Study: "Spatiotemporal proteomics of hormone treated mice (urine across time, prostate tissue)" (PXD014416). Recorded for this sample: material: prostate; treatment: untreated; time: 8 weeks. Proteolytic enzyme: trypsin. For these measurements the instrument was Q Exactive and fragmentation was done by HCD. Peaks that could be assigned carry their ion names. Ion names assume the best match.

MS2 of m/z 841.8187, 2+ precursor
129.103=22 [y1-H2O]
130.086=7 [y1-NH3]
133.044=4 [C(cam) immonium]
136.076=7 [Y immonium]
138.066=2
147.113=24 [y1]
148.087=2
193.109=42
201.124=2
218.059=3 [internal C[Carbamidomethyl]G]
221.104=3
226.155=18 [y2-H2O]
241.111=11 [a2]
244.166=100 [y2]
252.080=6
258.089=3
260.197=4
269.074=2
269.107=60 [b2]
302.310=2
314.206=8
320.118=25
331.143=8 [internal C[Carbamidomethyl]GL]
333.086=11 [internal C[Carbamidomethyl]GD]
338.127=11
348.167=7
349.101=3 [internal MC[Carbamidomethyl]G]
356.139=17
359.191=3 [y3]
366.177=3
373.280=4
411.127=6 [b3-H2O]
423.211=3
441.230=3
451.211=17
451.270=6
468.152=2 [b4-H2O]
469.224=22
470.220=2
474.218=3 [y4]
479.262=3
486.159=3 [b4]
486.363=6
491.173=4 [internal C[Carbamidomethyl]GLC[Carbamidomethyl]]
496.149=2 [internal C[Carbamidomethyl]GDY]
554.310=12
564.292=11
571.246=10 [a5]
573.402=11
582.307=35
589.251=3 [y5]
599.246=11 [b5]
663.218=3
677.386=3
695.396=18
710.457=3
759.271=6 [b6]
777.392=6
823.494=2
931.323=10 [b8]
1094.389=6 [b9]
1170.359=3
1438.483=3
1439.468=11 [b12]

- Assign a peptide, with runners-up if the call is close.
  {"HMC[Carbamidomethyl]GLC[Carbamidomethyl]GDYN[Deamidated]DDPK": "90%", "HMC[Carbamidomethyl]GLC[Carbamidomethyl]GDYNDDPK via the M+1 peak": "5%"}
Deamidation and a 13C precursor both add about 1 Da.

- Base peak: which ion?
  The m/z 244.166 peak is y2, meaning the last 2 residues (PK), charge 1+.

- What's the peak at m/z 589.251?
  The peak at m/z 589.251 is y5: the last 5 residues (NDDPK), charge 1+.

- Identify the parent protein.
  Mucin-2 (Fcgbpl1, E9PVG8), residues 967 to 980.

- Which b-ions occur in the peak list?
  b2, b4, b5, b6, b8, b9 and b12.